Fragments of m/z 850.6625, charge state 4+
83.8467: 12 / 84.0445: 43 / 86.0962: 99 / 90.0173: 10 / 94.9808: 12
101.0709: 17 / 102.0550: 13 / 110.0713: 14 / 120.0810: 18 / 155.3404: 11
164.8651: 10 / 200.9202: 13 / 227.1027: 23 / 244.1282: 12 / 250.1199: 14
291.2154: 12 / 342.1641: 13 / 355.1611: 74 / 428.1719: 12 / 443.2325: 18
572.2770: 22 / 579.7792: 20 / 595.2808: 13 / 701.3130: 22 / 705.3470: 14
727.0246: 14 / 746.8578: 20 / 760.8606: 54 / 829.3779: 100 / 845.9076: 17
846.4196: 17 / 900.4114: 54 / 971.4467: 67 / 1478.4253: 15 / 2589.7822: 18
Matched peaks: 443.2325 y5 | 572.2770 y6 | 701.3130 y7 | 829.3779 y9 | 900.4114 y10 | 971.4467 y11 | 579.7792 b9^2 | 760.8606 b12^2 | 845.9076 b14^2 | 342.1641 y7-H2O^2 | 227.1027 int(PE) | 355.1611 int(PEQ) | 84.0445 immonium E-H2O | 86.0962 immonium L/I | 101.0709 immonium Q | 102.0550 immonium E | 110.0713 immonium H | 120.0810 immonium F
Ranking: {"[+144.1021]-DSLGDFIEHYAQLGPSSPEQLAAGAEEGGGPR": "very likely"}
Molecular formula: C144[13C]3H223N40[15N]O52
Theoretical neutral mass: 3398.6137 Da
Intensity explained: 75%
Bond coverage: 9 of 31
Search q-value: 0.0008
Observed mass: 3398.621 Da

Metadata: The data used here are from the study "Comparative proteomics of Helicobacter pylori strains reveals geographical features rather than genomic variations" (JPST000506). Sample details: organism: Helicobacter pylori. Proteins were digested with trypsin.